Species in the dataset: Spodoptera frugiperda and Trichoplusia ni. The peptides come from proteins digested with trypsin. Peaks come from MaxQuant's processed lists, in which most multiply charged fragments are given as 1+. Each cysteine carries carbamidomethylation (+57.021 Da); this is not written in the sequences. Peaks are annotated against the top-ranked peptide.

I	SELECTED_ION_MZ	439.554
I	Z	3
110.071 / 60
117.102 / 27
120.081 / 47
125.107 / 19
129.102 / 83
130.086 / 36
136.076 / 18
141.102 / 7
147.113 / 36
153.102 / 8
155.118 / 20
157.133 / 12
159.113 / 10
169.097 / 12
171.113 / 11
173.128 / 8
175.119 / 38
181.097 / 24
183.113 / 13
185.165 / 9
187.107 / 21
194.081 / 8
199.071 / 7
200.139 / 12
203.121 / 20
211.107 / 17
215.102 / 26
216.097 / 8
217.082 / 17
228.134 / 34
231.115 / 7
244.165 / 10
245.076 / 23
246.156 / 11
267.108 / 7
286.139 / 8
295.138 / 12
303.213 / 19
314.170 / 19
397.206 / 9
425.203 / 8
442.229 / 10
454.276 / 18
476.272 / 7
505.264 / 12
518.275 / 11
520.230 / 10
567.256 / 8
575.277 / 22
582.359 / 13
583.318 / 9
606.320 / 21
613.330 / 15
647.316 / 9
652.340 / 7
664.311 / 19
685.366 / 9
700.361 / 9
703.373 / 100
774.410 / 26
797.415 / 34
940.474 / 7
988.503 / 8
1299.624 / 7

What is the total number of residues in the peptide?
The peptide is 11 residues long.

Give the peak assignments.
ion	m/z
y1 +K	147.113
y4 +ESL	476.272
y5 +H	613.330
y6 +S	700.361
y7 +P	797.415
y1-H2O	129.102
y1-NH3	130.086
imm(H)	110.071
imm(F)	120.081

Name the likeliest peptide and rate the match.
KDEFPSHESLK (near certain, 99%)

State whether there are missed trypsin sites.
Cleavage was missed after K1, for a total of 1.

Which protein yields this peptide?
Phosphoglycerate mutase (LOC118274617, A0A9R0DCG6, Spodoptera frugiperda), residues 149 to 159 (other genes whose proteins hold it: 1).

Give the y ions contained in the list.
y1, y4, y5, y6 and y7.

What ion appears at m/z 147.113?
m/z 147.113: y1, the last residue (K), charge 1+.